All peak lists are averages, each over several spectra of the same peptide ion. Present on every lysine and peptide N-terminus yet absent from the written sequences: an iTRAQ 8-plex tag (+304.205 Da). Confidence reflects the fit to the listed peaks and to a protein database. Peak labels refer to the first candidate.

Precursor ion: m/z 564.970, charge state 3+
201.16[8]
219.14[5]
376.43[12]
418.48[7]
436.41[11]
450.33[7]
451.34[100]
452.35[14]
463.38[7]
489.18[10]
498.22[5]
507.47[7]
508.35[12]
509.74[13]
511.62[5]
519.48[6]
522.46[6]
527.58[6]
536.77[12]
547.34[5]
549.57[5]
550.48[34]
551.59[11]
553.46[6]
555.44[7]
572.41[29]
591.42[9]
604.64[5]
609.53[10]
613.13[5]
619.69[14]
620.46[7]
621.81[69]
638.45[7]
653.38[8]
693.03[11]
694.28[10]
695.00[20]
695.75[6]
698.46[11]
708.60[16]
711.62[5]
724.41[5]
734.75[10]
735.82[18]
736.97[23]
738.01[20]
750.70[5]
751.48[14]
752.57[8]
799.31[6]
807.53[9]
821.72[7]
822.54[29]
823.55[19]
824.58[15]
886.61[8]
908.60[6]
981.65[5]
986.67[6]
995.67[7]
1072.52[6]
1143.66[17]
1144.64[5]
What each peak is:
y1 +K 451.34
y2 +V 550.48
y4 +EA 750.70
y5 +G 807.53
y7 +TS 995.67
b1 +M 436.41
b3 +MM 698.46
b5 +TS 886.61
b7 +GE 1072.52
b7(2+) 536.77
b8 +A 1143.66
b8(2+) 572.41
b9(2+) +V 621.81
b6-18(2+) 463.38
y1 M+1 452.35
y2 M+1 551.59
b8 M+1 1144.64
Candidates, best first:
  MMMTSGEAVK, 0.99
Elemental formula: C57[13C]14H125N17[15N]2O21S3
Intensity explained: 44%
Bond coverage: 7 of 9
Residues whose order the peaks leave open: T4-S5

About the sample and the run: The sample is from Arabidopsis thaliana. Fragmented by CID. Fragment tolerance: 0.5 m/z.